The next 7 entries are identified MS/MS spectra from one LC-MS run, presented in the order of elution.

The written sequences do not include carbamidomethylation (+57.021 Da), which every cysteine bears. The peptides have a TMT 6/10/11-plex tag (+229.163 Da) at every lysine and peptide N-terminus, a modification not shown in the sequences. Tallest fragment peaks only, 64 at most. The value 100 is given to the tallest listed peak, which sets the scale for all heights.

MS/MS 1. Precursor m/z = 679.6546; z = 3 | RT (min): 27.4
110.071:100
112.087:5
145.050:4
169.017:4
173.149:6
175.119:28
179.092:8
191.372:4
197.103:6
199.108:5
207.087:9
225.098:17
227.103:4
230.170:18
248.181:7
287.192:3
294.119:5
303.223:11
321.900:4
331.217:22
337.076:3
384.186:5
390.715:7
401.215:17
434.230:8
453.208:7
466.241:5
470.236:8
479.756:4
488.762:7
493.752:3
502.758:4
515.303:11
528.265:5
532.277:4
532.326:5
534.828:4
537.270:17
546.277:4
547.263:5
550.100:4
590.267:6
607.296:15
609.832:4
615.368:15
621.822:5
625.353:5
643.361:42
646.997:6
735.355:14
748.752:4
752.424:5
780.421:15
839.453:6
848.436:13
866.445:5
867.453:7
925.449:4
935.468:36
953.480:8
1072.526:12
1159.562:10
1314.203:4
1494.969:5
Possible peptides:
#1 TPSQHSHSIQHS(+79.97)PER	99%
Share of listed intensity explained: 79%; Bonds covered: 9 of 14; Observed mass: 2035.942 Da
Labelled peaks:
110.071:100 immonium H
112.087:5 immonium R-NH3
145.050:4 ?
169.017:4 ?
173.149:6 ?
175.119:28 y1
179.092:8 ?
191.372:4 ?
197.103:6 int(HS-CO)
199.108:5 int(PE-CO)
207.087:9 int(HS-H2O)
225.098:17 int(HS)
227.103:4 int(PE)
230.170:18 intact tag
248.181:7 ?
287.192:3 ?
294.119:5 ?
303.223:11 a1
321.900:4 ?
331.217:22 b1
337.076:3 ?
384.186:5 y3-NH3
390.715:7 b5++
401.215:17 y3
434.230:8 b6++
453.208:7 ?
466.241:5 int(HSIQ)
470.236:8 y4-H3PO4
479.756:4 ?
488.762:7 ?
493.752:3 b7-H2O++
502.758:4 b7++
515.303:11 b3
528.265:5 ?
532.277:4 ?
532.326:5 ?
534.828:4 ?
537.270:17 b8-H2O++
546.277:4 b8++
547.263:5 ?
550.100:4 ?
590.267:6 ?
607.296:15 y5-H3PO4
609.832:4 ?
615.368:15 a4
621.822:5 ?
625.353:5 b4-H2O
643.361:42 b4
646.997:6 precursor-H3PO4+++
735.355:14 y6-H3PO4
748.752:4 ?
752.424:5 a5
780.421:15 b5
839.453:6 a6
848.436:13 y7-H3PO4
866.445:5 ?
867.453:7 b6
925.449:4 ?
935.468:36 y8-H3PO4
953.480:8 ?
1072.526:12 y9-H3PO4
1159.562:10 y10-H3PO4
1314.203:4 ?
1494.969:5 ?

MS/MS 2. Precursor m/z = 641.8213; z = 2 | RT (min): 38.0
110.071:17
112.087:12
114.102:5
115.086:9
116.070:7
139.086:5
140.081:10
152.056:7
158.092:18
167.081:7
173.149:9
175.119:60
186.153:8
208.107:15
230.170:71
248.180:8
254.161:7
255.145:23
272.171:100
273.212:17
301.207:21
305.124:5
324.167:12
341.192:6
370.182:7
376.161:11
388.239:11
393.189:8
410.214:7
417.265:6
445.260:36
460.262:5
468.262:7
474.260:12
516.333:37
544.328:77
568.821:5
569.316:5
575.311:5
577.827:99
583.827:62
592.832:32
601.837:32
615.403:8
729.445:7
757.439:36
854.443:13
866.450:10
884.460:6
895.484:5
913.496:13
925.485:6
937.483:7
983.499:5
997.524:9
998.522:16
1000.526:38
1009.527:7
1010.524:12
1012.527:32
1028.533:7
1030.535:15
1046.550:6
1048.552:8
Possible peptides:
#1 ASGVVNSS(+79.97)PR	98%
Share of listed intensity explained: 50%; Bonds covered: 7 of 9; Observed mass: 1281.628 Da
Labelled peaks:
110.071:17 ?
112.087:12 immonium R-NH3
114.102:5 ?
115.086:9 ?
116.070:7 ?
139.086:5 ?
140.081:10 ?
152.056:7 ?
158.092:18 y1-NH3
167.081:7 ?
173.149:9 ?
175.119:60 y1
186.153:8 ?
208.107:15 ?
230.170:71 intact tag
248.180:8 ?
254.161:7 y2-H2O
255.145:23 y2-NH3
272.171:100 y2
273.212:17 a1
301.207:21 b1
305.124:5 ?
324.167:12 ?
341.192:6 y3-H3PO4
370.182:7 ?
376.161:11 ?
388.239:11 b2
393.189:8 ?
410.214:7 ?
417.265:6 a3
445.260:36 b3
460.262:5 ?
468.262:7 ?
474.260:12 ?
516.333:37 a4
544.328:77 b4
568.821:5 ?
569.316:5 ?
575.311:5 ?
577.827:99 ?
583.827:62 ?
592.832:32 precursor-H3PO4++
601.837:32 ?
615.403:8 ?
729.445:7 a6
757.439:36 b6
854.443:13 ?
866.450:10 ?
884.460:6 y9-H3PO4
895.484:5 ?
913.496:13 b8-H3PO4
925.485:6 ?
937.483:7 ?
983.499:5 ?
997.524:9 ?
998.522:16 ?
1000.526:38 ?
1009.527:7 ?
1010.524:12 ?
1012.527:32 ?
1028.533:7 ?
1030.535:15 ?
1046.550:6 ?
1048.552:8 ?

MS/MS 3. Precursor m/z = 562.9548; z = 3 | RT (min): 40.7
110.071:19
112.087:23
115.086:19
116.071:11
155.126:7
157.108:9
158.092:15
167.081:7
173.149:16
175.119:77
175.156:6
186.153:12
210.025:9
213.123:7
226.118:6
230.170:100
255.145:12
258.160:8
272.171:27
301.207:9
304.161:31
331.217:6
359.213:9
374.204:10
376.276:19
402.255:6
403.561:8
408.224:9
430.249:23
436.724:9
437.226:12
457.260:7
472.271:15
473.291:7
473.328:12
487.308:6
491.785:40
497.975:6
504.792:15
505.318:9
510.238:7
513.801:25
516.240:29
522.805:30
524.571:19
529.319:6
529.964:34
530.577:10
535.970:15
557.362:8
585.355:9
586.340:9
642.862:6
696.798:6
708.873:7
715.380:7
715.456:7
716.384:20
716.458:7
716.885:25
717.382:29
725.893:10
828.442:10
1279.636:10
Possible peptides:
#1 AEVGEKT(+79.97)EER selected as M+1	99%
Share of listed intensity explained: 40%; Bonds covered: 7 of 9; Observed mass: 1685.843 Da (M+1 peak)
Labelled peaks:
110.071:19 ?
112.087:23 immonium R-NH3
115.086:19 ?
116.071:11 ?
155.126:7 ?
157.108:9 y1-H2O
158.092:15 y1-NH3
167.081:7 ?
173.149:16 ?
175.119:77 y1
175.156:6 ?
186.153:12 ?
210.025:9 ?
213.123:7 ?
226.118:6 ?
230.170:100 intact tag
255.145:12 ?
258.160:8 ?
272.171:27 ?
301.207:9 b1
304.161:31 y2
331.217:6 ?
359.213:9 ?
374.204:10 ?
376.276:19 ?
402.255:6 a2
403.561:8 ?
408.224:9 ?
430.249:23 b2
436.724:9 ?
437.226:12 ?
457.260:7 ?
472.271:15 ?
473.291:7 ?
473.328:12 ?
487.308:6 ?
491.785:40 ?
497.975:6 ?
504.792:15 ?
505.318:9 ?
510.238:7 ?
513.801:25 ?
516.240:29 y4-H3PO4
522.805:30 ?
524.571:19 ?
529.319:6 b3
529.964:34 precursor-H3PO4+++
530.577:10 ?
535.970:15 ?
557.362:8 ?
585.355:9 ?
586.340:9 b4
642.862:6 b8-H3PO4++
696.798:6 ?
708.873:7 ?
715.380:7 b5
715.456:7 ?
716.384:20 b5 M+1
716.458:7 ?
716.885:25 ?
717.382:29 ?
725.893:10 ?
828.442:10 ?
1279.636:10 ?

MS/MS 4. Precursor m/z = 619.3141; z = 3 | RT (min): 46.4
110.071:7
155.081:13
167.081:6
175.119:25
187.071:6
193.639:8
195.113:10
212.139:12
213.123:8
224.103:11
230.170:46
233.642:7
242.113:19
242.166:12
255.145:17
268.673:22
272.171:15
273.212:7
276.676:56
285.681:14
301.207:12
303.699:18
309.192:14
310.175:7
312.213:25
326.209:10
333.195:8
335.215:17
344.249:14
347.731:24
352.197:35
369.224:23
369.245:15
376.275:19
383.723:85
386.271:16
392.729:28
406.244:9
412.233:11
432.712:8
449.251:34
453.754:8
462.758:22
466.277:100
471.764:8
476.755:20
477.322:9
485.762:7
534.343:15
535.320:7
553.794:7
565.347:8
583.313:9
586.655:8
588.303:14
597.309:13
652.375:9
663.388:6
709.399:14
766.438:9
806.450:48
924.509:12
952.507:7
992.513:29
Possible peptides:
#1 RPS(+79.97)VN(+0.98)GEPGSVPPPR	90%
Share of listed intensity explained: 65%; Bonds covered: 11 of 14; Observed mass: 1854.920 Da
Labelled peaks:
110.071:7 ?
155.081:13 int(PG)
167.081:6 ?
175.119:25 y1
187.071:6 int(GE)
193.639:8 b1++
195.113:10 int(PP)
212.139:12 ?
213.123:8 ?
224.103:11 int(PGS-H2O)
230.170:46 intact tag
233.642:7 y4++
242.113:19 int(PGS)
242.166:12 b2++
255.145:17 y2-NH3
268.673:22 ?
272.171:15 y2
273.212:7 ?
276.676:56 b3-H3PO4++
285.681:14 ?
301.207:12 ?
303.699:18 ?
309.192:14 ?
310.175:7 ?
312.213:25 ?
326.209:10 b4-H3PO4++
333.195:8 ?
335.215:17 ?
344.249:14 ?
347.731:24 ?
352.197:35 y3-NH3
369.224:23 y3
369.245:15 ?
376.275:19 ?
383.723:85 b5-H3PO4++
386.271:16 b1
392.729:28 ?
406.244:9 ?
412.233:11 b6-H3PO4++
432.712:8 b5++
449.251:34 y4-NH3
453.754:8 ?
462.758:22 ?
466.277:100 y4
471.764:8 ?
476.755:20 b7-H3PO4++
477.322:9 ?
485.762:7 ?
534.343:15 ?
535.320:7 ?
553.794:7 b9-H3PO4++
565.347:8 y5
583.313:9 ?
586.655:8 precursor-H3PO4+++
588.303:14 ?
597.309:13 b10-H3PO4++
652.375:9 y6
663.388:6 ?
709.399:14 y7
766.438:9 b5-H3PO4
806.450:48 y8
924.509:12 ?
952.507:7 b7-H3PO4
992.513:29 y10

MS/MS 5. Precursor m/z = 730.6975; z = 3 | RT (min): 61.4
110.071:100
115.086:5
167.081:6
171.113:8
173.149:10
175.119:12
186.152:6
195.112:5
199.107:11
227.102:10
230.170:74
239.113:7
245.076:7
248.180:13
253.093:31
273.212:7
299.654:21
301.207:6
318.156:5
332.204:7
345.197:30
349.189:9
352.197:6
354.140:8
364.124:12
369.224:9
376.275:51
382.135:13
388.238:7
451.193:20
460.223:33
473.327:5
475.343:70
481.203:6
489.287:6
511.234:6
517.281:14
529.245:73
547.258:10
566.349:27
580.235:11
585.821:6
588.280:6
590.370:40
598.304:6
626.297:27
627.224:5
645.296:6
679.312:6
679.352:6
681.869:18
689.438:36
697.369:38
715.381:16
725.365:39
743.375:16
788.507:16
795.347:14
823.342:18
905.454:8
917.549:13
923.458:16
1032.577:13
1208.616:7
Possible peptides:
#1 N(+0.98)DS(+79.97)PVPTHDEVVDVK	90%
Share of listed intensity explained: 69%; Bonds covered: 11 of 14; Observed mass: 2189.071 Da
Labelled peaks:
110.071:100 immonium H
115.086:5 ?
167.081:6 ?
171.113:8 int(PT-CO)
173.149:10 ?
175.119:12 ?
186.152:6 ?
195.112:5 ?
199.107:11 int(PT)
227.102:10 ?
230.170:74 intact tag
239.113:7 int(TH)
245.076:7 int(DE)
248.180:13 ?
253.093:31 int(HD)
273.212:7 ?
299.654:21 ?
301.207:6 ?
318.156:5 ?
332.204:7 ?
345.197:30 b1
349.189:9 ?
352.197:6 ?
354.140:8 int(THD)
364.124:12 int(S(+79.97)PV)
369.224:9 ?
376.275:51 y1
382.135:13 int(HDE)
388.238:7 ?
451.193:20 int(PTHD)
460.223:33 b2
473.327:5 ?
475.343:70 y2
481.203:6 int(HDEV)
489.287:6 ?
511.234:6 ?
517.281:14 ?
529.245:73 b3-H3PO4
547.258:10 ?
566.349:27 ?
580.235:11 int(PTHDE)
585.821:6 ?
588.280:6 b9-H3PO4++
590.370:40 y3
598.304:6 ?
626.297:27 b4-H3PO4
627.224:5 b3
645.296:6 ?
679.312:6 ?
679.352:6 ?
681.869:18 ?
689.438:36 y4
697.369:38 ?
715.381:16 ?
725.365:39 b5-H3PO4
743.375:16 ?
788.507:16 y5
795.347:14 a5
823.342:18 b5
905.454:8 ?
917.549:13 y6
923.458:16 ?
1032.577:13 y7
1208.616:7 ?

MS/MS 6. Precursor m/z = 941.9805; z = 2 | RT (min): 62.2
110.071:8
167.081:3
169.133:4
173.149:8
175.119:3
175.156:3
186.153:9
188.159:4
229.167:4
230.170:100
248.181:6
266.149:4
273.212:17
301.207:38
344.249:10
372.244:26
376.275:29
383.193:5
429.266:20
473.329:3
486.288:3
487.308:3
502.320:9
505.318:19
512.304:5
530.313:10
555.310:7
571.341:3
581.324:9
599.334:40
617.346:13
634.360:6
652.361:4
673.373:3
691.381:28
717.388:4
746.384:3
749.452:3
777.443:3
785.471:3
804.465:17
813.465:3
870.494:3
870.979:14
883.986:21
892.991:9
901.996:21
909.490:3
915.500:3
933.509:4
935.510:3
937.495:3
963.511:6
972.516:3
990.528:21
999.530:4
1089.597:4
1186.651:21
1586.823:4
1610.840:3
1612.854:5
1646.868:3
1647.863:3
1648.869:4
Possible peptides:
#1 AAGTS(+79.97)PVGEIGEEK	99%
Share of listed intensity explained: 68%; Bonds covered: 13 of 13; Observed mass: 1881.946 Da
Labelled peaks:
110.071:8 ?
167.081:3 ?
169.133:4 ?
173.149:8 ?
175.119:3 ?
175.156:3 ?
186.153:9 ?
188.159:4 ?
229.167:4 ?
230.170:100 intact tag
248.181:6 ?
266.149:4 ?
273.212:17 a1
301.207:38 b1
344.249:10 a2
372.244:26 b2
376.275:29 y1
383.193:5 int(PVGE)
429.266:20 b3
473.329:3 ?
486.288:3 ?
487.308:3 y2-H2O
502.320:9 a4
505.318:19 y2
512.304:5 b4-H2O
530.313:10 b4
555.310:7 ?
571.341:3 ?
581.324:9 ?
599.334:40 b5-H3PO4
617.346:13 ?
634.360:6 y3
652.361:4 ?
673.373:3 y4-H2O
691.381:28 y4
717.388:4 ?
746.384:3 ?
749.452:3 ?
777.443:3 ?
785.471:3 ?
804.465:17 y5
813.465:3 ?
870.494:3 ?
870.979:14 ?
883.986:21 ?
892.991:9 precursor-H3PO4++
901.996:21 ?
909.490:3 ?
915.500:3 y6-H2O
933.509:4 y6
935.510:3 ?
937.495:3 ?
963.511:6 ?
972.516:3 y7-H2O
990.528:21 y7
999.530:4 ?
1089.597:4 y8
1186.651:21 y9
1586.823:4 ?
1610.840:3 ?
1612.854:5 ?
1646.868:3 ?
1647.863:3 ?
1648.869:4 ?

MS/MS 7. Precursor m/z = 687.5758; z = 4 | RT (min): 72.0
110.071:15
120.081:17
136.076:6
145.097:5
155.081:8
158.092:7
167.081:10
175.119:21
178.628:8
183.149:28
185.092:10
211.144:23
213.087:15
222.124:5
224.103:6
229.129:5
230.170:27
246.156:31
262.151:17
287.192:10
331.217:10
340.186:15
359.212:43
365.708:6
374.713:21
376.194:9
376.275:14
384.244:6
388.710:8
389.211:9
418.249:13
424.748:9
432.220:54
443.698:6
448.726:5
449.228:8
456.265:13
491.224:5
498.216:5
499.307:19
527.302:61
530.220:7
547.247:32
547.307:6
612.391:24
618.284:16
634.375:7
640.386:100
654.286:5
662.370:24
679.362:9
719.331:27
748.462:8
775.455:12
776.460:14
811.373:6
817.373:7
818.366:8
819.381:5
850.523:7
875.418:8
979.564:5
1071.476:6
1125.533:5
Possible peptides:
#1 EPALPLEPDSGGNT(+79.97)SPGVTAN(+0.98)GEAR selected as M+1	90%
Share of listed intensity explained: 65%; Bonds covered: 13 of 24; Observed mass: 2746.274 Da (M+1 peak)
Labelled peaks:
110.071:15 ?
120.081:17 ?
136.076:6 ?
145.097:5 ?
155.081:8 int(PG)
158.092:7 y1-NH3
167.081:10 int(SP-H2O)
175.119:21 y1
178.628:8 ?
183.149:28 int(LP-CO)
185.092:10 int(SP)
211.144:23 int(LP)
213.087:15 int(PD)
222.124:5 ?
224.103:6 ?
229.129:5 y2-NH3
230.170:27 intact tag
246.156:31 y2
262.151:17 ?
287.192:10 ?
331.217:10 a1
340.186:15 int(PLE)
359.212:43 b1
365.708:6 ?
374.713:21 ?
376.194:9 ?
376.275:14 ?
384.244:6 ?
388.710:8 ?
389.211:9 ?
418.249:13 ?
424.748:9 ?
432.220:54 y4
443.698:6 ?
448.726:5 ?
449.228:8 ?
456.265:13 b2
491.224:5 ?
498.216:5 ?
499.307:19 a3
527.302:61 b3
530.220:7 y5-NH3
547.247:32 y5
547.307:6 ?
612.391:24 a4
618.284:16 y6
634.375:7 ?
640.386:100 b4
654.286:5 ?
662.370:24 ?
679.362:9 ?
719.331:27 y7
748.462:8 ?
775.455:12 ?
776.460:14 ?
811.373:6 ?
817.373:7 ?
818.366:8 ?
819.381:5 ?
850.523:7 b6
875.418:8 y9
979.564:5 b7
1071.476:6 ?
1125.533:5 ?

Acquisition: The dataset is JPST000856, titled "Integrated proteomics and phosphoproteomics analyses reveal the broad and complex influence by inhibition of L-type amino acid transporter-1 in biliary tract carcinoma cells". The sample was taken from Homo sapiens. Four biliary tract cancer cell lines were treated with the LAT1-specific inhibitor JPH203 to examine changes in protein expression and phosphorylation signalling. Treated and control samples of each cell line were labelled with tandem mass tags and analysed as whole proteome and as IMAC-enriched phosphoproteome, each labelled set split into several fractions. Recorded for this sample: strain: HuCCT1; material: biliary tract cancer cells; extract: IMAC phosphopeptide enrichment. Peptides were produced with trypsin as the protease. Acquired on Q Exactive.